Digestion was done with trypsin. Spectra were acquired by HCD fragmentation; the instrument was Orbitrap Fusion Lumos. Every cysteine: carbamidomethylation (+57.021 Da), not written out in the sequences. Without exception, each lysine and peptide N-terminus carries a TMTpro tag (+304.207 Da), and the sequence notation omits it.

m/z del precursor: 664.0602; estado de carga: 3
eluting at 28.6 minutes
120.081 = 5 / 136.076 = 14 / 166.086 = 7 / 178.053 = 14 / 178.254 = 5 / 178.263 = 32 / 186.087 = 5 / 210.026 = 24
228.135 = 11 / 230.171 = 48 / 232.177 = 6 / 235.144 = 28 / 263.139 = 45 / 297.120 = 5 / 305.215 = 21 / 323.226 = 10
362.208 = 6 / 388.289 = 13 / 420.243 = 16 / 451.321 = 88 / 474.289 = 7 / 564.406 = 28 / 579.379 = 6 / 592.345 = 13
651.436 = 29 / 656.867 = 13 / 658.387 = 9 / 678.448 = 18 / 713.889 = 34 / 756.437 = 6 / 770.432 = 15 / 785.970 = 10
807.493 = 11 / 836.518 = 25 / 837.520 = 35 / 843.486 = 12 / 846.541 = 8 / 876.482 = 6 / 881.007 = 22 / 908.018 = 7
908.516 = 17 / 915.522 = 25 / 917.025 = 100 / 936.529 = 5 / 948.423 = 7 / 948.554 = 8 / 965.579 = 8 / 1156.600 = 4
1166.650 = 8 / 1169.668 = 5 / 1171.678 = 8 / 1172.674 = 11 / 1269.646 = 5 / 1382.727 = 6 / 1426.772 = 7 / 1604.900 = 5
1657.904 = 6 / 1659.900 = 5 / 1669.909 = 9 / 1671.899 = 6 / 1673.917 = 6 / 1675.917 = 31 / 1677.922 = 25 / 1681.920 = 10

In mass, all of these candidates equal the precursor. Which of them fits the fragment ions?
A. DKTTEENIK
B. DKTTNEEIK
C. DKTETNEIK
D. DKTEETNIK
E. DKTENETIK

A, namely DKTTEENIK.

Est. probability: 0.99
Peak identities: 451.32 (y1); 564.41 (y2); 678.45 (y3); 807.49 (y4); 936.53 (y5); 785.97 (y8^2); 420.24 (b1); 592.35 (b5^2); 656.87 (b6^2); 1426.77 (b7); 713.89 (b7^2); 770.43 (b8^2); 1166.65 (b5-NH3); 658.39 (precursor-NH3^3); 305.22 (cleaved tag)